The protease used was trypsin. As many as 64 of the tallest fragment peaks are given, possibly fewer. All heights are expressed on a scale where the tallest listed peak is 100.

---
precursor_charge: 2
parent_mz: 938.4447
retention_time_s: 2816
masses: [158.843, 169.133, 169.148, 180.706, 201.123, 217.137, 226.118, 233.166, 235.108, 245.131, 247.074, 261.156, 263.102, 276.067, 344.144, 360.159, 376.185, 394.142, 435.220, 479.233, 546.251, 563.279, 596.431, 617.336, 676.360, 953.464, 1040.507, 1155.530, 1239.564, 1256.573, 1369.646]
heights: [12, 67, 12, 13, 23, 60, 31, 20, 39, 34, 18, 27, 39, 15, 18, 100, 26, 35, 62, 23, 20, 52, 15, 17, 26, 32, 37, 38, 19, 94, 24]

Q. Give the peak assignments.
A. y2 = 261.156; y4 = 435.220; y5 = 563.279; y6 = 676.360; y8 = 953.464; y9 = 1040.507; y10 = 1155.530; y11 = 1256.573; y12 = 1369.646; b2 = 245.131; b3 = 360.159; y5-NH3 = 546.251; y11-NH3 = 1239.564; a2 = 217.137; int DF-CO = 235.108; int MD = 247.074; int DF = 263.102; int DFL = 376.185; int MDF = 394.142

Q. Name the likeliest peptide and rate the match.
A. {"LMDFLTDSYNLQSSNK": 0.99}

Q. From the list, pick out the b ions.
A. b2 and b3.

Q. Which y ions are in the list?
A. y2, y4, y5, y6, y8, y9, y10, y11 and y12.